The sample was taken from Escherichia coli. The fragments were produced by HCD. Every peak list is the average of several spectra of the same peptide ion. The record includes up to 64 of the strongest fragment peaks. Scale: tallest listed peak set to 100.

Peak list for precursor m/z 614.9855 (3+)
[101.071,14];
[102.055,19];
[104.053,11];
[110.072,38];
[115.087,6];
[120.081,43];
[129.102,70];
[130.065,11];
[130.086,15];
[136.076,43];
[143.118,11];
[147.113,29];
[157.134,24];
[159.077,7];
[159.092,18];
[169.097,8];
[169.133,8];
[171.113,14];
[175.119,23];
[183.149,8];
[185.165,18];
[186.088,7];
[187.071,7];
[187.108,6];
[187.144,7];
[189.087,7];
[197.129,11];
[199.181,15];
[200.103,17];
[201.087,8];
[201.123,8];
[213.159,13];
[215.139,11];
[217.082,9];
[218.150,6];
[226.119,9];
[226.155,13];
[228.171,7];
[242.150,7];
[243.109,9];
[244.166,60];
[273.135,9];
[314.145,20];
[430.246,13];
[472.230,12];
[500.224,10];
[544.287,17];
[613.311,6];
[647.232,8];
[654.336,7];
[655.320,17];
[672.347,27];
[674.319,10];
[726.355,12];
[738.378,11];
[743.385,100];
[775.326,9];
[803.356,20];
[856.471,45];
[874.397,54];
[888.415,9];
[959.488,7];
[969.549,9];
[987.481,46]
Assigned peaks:
m/z 147.113: y1 +K
m/z 244.166: y2 +P
m/z 430.246: y3 +W
m/z 544.287: y4 +N
m/z 672.347: y5 +Q
m/z 743.385: y6 +A
m/z 856.471: y7 +I
m/z 969.549: y8 +L
m/z 228.171: b2 +VK
m/z 674.319: b6
m/z 803.356: b7 +E
m/z 874.397: b8 +A
m/z 987.481: b9 +L
m/z 129.102: y1-18
m/z 130.086: y1-17
m/z 226.155: y2-18
m/z 655.320: y5-17
m/z 726.355: y6-17
m/z 959.488: a9
m/z 159.077: int. GE-28
m/z 187.071: int. GE
m/z 200.103: int. AQ
m/z 201.087: int. EA
m/z 243.109: int. QN
m/z 314.145: int. AQN
m/z 500.224: int. AQNW
m/z 101.071: imm(Q)
m/z 102.055: imm(E)
m/z 104.053: imm(M)
m/z 159.092: imm(W)
Sequence: VKGEMEEALIAQNWPK (firm, 99%)
Monoisotopic mass: 1841.9346 Da | Bonds covered: 11 of 15 | Source protein: Putative NAD(P)-binding protein YraR (yraR, P45469) | Order not fixed by the main ion series: V1-K2, G3-E6